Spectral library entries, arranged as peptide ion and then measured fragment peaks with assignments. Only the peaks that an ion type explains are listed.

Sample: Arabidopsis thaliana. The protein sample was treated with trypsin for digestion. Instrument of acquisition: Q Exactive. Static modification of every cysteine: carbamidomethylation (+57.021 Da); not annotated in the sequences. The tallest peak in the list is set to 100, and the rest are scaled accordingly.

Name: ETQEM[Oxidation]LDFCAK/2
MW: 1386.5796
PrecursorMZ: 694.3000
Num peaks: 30
120.082 10 imm F
129.103 31 y1-H2O
130.087 20 y1-NH3
133.044 10 imm C(cam)
147.114 40 y1
203.103 22 a2
212.105 20 int(TQ-H2O)
213.088 41 b2-H2O
218.151 46 y2
230.114 23 int(TQ)
240.099 12 int(QE-H2O)
258.110 21 int(QE)
259.076 13 int(EM[Oxidation]-H2O)
261.128 6 int(M[Oxidation]L)
277.087 9 int(EM[Oxidation])
341.147 36 b3-H2O
378.182 68 y3
405.144 5 int(QEM[Oxidation])
423.134 6 int(DFC)
470.190 29 b4-H2O
525.251 100 y4
570.249 24 y9-H2O++
617.229 6 b5-H2O
640.279 97 y5
753.364 83 y6
836.398 41 y7-CH4SO
900.401 45 y7
965.444 43 y8-CH4SO
1011.425 12 y8-H2O
1029.443 40 y8
Est. probability: 0.98

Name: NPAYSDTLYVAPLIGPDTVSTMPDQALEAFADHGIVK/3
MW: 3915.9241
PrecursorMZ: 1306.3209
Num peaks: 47
120.082 12 imm F
136.076 28 imm Y
169.098 12 int(PA)
183.150 17 int(PL-CO)
195.077 17 b2-NH3
211.146 23 int(PL)
212.104 63 b2
266.114 25 b3-NH3
282.183 12 int(APL)
283.141 50 b3
416.288 16 y4
418.211 12 a4
429.177 13 b4-NH3
446.208 19 b4
516.209 11 b5-NH3
534.222 23 int(PAYSD)
553.350 41 y5
593.335 13 int(PLIGPD)
648.266 15 b6
668.384 13 y6
731.303 17 b7-H2O
732.297 11 b7-NH3
739.416 18 y7
749.312 19 b7
805.918 19 y15++
844.386 24 b8-H2O
845.378 15 b8-NH3
862.397 28 b8
886.482 19 y8
957.523 29 y9
1008.440 14 b9-NH3
1025.466 27 b9
1086.561 20 y10
1124.536 23 b10
1178.555 13 b11-NH3
1195.568 26 b11
1199.648 18 y11
1200.094 17 y23++
1200.597 32 y23++ 13C
1270.683 14 y12
1361.703 36 y26++
1397.218 13 y27++
1610.828 100 y15
1741.872 19 y16
1742.845 13 b33-NH3++
1929.960 26 y18
2399.167 12 y23
Est. probability: 0.99